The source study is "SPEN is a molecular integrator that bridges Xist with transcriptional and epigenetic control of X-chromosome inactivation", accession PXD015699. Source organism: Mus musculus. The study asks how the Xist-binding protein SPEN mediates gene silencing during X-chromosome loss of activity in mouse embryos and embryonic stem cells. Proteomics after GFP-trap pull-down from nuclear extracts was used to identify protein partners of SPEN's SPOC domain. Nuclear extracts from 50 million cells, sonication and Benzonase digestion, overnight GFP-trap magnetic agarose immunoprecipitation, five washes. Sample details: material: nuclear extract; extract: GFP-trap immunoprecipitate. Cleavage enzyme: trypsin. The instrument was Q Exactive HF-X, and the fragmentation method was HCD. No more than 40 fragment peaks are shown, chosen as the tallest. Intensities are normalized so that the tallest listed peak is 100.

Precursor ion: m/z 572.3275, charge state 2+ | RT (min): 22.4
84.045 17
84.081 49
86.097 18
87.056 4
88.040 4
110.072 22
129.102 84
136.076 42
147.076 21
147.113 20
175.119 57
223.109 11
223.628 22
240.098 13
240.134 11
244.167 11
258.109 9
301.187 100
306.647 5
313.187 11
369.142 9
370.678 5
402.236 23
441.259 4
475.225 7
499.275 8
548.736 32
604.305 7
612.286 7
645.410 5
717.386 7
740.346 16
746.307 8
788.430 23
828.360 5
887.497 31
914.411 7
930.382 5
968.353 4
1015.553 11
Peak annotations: y1 at 175.119, y5 at 604.305, y6 at 717.386, y7 at 788.430, y8 at 887.497, y9 at 1015.553, y9-18^2 at 499.275, b2-17 at 240.134, imm. E-18 at 84.045, imm. K-17 at 84.081, imm. L/I at 86.097
Suggested sequence: KQVALEATQR
How sure: confident, 99%
Modifications: none
Chemical formula: C48H86N16O16
Calculated mass: 1142.6408 Da
Precursor error: -0.3 ppm
Bonds covered: 6 of 9
Protein match: Calcium-binding and coiled-coil domain-containing protein 2 (Calcoco2, A2A6M5)
Location: 168-177
Neutral mass: 1142.640 Da
Order not fixed by the main ion series: E6-Q9